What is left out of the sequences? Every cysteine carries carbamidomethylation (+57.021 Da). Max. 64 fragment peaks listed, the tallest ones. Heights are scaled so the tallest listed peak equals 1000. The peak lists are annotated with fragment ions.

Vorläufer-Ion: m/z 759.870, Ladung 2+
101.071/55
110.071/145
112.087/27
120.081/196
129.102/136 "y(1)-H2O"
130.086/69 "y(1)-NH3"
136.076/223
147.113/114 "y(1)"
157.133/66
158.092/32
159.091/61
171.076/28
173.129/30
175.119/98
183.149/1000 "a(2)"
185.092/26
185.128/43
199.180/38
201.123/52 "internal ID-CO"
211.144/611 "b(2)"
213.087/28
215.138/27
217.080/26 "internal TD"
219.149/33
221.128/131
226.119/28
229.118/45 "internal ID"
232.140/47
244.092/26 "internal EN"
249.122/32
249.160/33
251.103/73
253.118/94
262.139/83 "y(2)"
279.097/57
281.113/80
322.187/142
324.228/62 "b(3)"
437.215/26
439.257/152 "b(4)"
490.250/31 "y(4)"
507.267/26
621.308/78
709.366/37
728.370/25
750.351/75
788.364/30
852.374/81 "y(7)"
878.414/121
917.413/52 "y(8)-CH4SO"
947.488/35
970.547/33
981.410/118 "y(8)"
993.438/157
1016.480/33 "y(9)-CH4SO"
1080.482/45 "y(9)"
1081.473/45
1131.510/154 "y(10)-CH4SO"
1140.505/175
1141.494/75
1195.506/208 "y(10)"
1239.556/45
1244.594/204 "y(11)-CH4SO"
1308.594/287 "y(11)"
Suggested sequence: PIIDVENM(+15.99)TDLDK, probability 99%
Modifications: oxidation on M8 | Calculated monoisotopic mass: 1517.7283 Da | Share of listed intensity explained: 56% | Protein's organism: Danio rerio | Observed mass: 1517.725 Da | Stretches of unproven order: P1-I2, N7-T9, D10-L11

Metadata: The biological source of the sample is Danio rerio. Conditions of this sample: material: larval heads. enzyme=trypsin. The instrument used was Q Exactive. Charge deconvolution was applied to those fragments whose charge was readable.